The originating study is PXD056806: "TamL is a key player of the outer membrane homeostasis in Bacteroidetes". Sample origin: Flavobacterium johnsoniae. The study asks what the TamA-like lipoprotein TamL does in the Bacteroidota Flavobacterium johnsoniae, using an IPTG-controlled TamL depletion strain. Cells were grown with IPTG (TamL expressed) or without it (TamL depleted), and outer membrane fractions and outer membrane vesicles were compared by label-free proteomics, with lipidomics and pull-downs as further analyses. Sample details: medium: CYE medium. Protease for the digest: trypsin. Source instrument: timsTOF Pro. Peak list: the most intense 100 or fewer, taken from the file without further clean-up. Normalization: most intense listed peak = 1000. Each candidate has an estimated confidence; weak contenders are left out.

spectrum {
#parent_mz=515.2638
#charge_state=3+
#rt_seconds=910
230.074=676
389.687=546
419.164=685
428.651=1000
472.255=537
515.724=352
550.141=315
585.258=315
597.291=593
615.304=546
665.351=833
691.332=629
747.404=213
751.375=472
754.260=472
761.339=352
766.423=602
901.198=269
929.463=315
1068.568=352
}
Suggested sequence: KNDTGVYTFKQDK
Chance of being right: 90%
PTMs: none; Monoisotopic mass: 1542.7678 Da; Precursor mass error: +1.1 ppm; Matched intensity: 32%; Precursor neutral mass: 1542.770 Da
Ion assignments: y5 (665.351); y7 (929.463); b6 (615.304); b7^2 (389.687); b6-H2O (597.291); b7-NH3 (761.339)